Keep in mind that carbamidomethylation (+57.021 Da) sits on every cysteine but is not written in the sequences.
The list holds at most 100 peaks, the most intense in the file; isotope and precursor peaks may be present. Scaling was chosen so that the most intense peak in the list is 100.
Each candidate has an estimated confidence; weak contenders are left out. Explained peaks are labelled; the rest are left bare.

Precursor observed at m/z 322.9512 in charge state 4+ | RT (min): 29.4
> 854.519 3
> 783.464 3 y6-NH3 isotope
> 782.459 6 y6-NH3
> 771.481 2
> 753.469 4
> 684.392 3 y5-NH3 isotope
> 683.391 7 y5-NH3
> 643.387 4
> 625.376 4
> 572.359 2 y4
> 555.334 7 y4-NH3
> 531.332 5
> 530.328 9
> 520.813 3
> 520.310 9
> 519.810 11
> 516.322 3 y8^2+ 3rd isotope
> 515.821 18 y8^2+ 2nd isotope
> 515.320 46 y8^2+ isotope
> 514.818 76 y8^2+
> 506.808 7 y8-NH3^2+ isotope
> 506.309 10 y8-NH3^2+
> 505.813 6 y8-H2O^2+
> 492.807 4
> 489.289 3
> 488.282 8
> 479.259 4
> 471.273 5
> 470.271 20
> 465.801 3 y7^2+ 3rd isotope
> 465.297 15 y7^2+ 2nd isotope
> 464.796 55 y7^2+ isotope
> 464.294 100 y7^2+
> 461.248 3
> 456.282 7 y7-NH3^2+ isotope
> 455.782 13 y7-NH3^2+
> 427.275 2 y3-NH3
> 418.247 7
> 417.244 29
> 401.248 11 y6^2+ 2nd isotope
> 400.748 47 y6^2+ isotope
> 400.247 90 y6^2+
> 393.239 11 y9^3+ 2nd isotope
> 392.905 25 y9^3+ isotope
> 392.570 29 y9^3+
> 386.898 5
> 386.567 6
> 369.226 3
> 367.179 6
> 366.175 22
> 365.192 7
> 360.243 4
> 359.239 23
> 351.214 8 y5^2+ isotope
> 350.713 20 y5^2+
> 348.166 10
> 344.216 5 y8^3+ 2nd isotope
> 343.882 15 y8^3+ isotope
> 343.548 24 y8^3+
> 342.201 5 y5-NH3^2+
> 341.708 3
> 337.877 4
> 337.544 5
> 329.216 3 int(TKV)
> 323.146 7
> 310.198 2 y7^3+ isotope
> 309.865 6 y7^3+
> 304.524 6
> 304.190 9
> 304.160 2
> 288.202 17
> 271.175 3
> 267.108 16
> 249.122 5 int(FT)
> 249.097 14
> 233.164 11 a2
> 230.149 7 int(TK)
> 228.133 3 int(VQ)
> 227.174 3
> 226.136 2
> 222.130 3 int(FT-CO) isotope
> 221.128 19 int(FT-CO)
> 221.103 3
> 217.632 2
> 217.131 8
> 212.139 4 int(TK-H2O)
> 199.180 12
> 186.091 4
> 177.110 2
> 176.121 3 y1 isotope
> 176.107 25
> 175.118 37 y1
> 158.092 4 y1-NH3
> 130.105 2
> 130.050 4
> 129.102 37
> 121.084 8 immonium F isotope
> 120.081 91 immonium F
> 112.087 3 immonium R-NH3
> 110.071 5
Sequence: LFTKVQQIRR, probability 0.98
Modifications: none; Bond coverage: 7 of 9; Source protein: 5'-nucleotidase (NT5E, P21589); Position in protein: 64-73; Measured neutral mass: 1287.776 Da

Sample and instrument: Source species: Homo sapiens. Enzymatic digestion was performed using trypsin. Fragmentation was carried out by HCD.